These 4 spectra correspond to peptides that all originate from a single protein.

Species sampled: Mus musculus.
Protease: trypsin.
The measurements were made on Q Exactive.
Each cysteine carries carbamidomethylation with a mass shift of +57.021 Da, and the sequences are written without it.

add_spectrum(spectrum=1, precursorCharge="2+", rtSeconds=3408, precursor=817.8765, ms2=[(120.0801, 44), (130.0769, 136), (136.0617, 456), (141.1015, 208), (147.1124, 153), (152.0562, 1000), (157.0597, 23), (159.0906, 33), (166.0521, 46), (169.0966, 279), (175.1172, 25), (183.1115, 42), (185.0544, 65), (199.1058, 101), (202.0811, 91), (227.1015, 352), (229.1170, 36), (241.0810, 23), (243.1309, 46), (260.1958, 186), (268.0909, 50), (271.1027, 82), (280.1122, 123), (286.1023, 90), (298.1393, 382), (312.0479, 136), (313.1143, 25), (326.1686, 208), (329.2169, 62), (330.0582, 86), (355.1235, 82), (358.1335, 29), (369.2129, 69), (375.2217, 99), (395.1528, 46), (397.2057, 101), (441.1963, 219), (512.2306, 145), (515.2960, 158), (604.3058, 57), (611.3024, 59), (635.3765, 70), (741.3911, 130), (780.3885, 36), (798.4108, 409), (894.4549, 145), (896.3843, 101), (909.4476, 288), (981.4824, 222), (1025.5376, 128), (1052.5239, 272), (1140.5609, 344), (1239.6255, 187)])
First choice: APEVDVQGPEWS[Phospho]LK
Probability correct: 99%
Assigned peaks: a2 (141.1015), y1 (147.1124), Imm-W (159.0906), b2 (169.0966), y2 (260.1958), b3 (298.1393), int PEV (326.1686), y3-H3PO4 (329.2169), a4 (369.2129), b4 (397.2057), int PEVD (441.1963), b5 (512.2306), y4-H3PO4 (515.2960), b6 (611.3024), y6-H3PO4 (741.3911), y7-H3PO4 (798.4108), y7 (896.3843), y9-H3PO4 (1025.5376), y10-H3PO4 (1140.5609), y11-H3PO4 (1239.6255)

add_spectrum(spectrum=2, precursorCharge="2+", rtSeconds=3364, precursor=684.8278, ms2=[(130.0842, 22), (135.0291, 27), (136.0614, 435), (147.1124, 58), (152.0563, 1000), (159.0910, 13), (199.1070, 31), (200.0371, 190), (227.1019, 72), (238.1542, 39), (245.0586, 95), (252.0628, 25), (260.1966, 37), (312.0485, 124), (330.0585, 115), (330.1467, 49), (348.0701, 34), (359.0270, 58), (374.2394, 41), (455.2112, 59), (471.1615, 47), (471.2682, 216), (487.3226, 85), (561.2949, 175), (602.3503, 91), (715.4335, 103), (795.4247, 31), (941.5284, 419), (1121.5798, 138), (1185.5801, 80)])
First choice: IS[Phospho]M[Oxidation]PEIDLNLK
Probability correct: 99%
Assigned peaks: y1-NH3 (130.0842), y1 (147.1124), y2 (260.1966), b3-H3PO4 (330.1467), y3 (374.2394), int PEID (455.2112), y8²⁺ (471.2682), y4 (487.3226), y5 (602.3503), y6 (715.4335), y8 (941.5284)

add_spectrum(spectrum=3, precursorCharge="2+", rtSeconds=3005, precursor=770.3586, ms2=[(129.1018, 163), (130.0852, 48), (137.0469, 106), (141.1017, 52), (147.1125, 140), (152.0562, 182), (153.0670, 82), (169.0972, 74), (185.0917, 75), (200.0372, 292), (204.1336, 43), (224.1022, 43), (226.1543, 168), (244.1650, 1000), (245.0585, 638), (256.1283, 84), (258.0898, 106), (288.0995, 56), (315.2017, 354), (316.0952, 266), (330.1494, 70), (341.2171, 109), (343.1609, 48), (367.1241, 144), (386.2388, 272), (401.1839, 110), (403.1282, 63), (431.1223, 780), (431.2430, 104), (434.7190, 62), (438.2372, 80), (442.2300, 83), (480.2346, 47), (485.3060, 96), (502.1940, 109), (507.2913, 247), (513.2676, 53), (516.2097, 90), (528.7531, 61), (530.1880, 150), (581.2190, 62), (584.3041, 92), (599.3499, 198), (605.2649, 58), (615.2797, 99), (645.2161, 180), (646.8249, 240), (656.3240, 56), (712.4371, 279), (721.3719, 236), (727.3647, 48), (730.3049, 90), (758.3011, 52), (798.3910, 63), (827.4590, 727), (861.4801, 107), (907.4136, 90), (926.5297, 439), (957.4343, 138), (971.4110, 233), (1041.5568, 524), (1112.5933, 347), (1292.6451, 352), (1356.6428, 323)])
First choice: IS[Phospho]M[Oxidation]ADVDLNVAAPK
Probability correct: 99%
Assigned peaks: y1-H2O (129.1018), y1-NH3 (130.0852), int AP-CO (141.1017), y1 (147.1125), int AP (169.0972), y2-H2O (226.1543), y2 (244.1650), y3 (315.2017), b3-H3PO4 (330.1494), int DLN (343.1609), y4 (386.2388), b4-H3PO4 (401.1839), int VDLN (442.2300), y5 (485.3060), b5-H3PO4 (516.2097), y6 (599.3499), b6-H3PO4 (615.2797), y7 (712.4371), precursor-H3PO4²⁺ (721.3719), b7-H3PO4 (730.3049), y8 (827.4590), y9 (926.5297), b9-H3PO4 (957.4343), y10 (1041.5568), y11 (1112.5933)

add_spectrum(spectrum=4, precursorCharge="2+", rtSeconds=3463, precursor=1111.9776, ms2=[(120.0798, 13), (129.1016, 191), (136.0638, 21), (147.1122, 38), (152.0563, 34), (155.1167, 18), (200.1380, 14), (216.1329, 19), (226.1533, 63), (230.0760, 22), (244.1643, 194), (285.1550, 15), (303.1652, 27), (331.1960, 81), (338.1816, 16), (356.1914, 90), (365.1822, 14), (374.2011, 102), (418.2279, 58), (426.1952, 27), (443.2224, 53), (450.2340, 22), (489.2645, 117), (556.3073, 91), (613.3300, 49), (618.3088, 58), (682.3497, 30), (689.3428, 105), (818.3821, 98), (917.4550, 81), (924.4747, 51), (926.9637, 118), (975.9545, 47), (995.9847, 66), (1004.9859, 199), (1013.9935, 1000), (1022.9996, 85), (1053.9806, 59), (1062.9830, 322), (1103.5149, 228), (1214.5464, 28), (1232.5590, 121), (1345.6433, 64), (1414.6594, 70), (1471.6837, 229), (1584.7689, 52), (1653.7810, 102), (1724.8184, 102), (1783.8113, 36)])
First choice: SSKAS[Phospho]LGS[Phospho]LEGEVEAEASSPK
Probability correct: 99%
Assigned peaks: y1-H2O (129.1016), y1 (147.1122), int KA (200.1380), int SK (216.1329), y2-H2O (226.1533), y2 (244.1643), b3-H2O (285.1550), b3 (303.1652), y3 (331.1960), b4-H2O (356.1914), b4 (374.2011), y4 (418.2279), b5-H3PO4 (443.2224), y5 (489.2645), b6-H3PO4 (556.3073), b7-H3PO4 (613.3300), y6 (618.3088), y7 (689.3428), y8 (818.3821), y9 (917.4550), y19-H3PO4²⁺ (975.9545), precursor-H3PO4²⁺ (1062.9830), y11 (1103.5149), y12-H2O (1214.5464), y12 (1232.5590), y13 (1345.6433), y14-H3PO4 (1414.6594), y15-H3PO4 (1471.6837), y16-H3PO4 (1584.7689)

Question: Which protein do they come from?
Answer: AHNAK nucleoprotein (Ahnak, E9Q616).